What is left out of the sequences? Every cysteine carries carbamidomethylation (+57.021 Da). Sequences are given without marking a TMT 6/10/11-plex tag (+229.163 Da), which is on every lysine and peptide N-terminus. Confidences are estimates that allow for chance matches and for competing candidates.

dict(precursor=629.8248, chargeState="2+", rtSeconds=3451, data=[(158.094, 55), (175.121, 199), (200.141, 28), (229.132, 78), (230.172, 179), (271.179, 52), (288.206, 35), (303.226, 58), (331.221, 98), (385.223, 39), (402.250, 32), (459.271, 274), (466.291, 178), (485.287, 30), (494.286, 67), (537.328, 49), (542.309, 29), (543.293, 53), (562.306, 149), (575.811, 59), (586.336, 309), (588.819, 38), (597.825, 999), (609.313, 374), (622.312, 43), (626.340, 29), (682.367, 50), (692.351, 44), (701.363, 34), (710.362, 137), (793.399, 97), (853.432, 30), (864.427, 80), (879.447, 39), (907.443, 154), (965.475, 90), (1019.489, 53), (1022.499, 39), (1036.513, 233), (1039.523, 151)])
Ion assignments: prec-CH4SO++ (597.825), b3+ (609.313), y5-CH4SO+ (586.336), y1+ (175.121), intact tag (230.172), a2+ (466.291), b6-CH4SO+ (907.443), b4+ (710.362), b1+ (331.221), b5-CH4SO+ (793.399), y7-CH4SO+ (864.427), b2+ (494.286), a1+ (303.226), y1-NH3+ (158.094), y2-NH3+ (271.179), a4+ (682.367), b4-H2O+ (692.351), y3-NH3+ (385.223), y2+ (288.206), y6-CH4SO+ (701.363), y3+ (402.250), y4-CH4SO+ (485.287)
Top candidate: TYDTM(ox)NLR, 99%
Modified residues: oxidation on M5 | Chemical formula: C50[13C]4H88N13[15N]O18S | Monoisotopic mass: 1257.6226 Da | Error: +9.9 ppm | Intensity explained: 69% | Cleavages seen: 7 of 7 | From protein: Elongation factor G (Dhaf_2972, B8FYS2) | Measured neutral mass: 1257.635 Da | Order not shown by the fragments: none

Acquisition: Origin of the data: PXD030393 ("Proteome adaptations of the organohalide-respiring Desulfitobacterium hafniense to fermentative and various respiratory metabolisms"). The sample material stems from Desulfitobacterium hafniense DCB-2. Sample conditions: strain: DCB-2; material: cells; extract: OFF-Gel peptide fraction; fraction: 05. Proteolysis: trypsin. Instrument used: Orbitrap Fusion Lumos. Fragmentation used: HCD.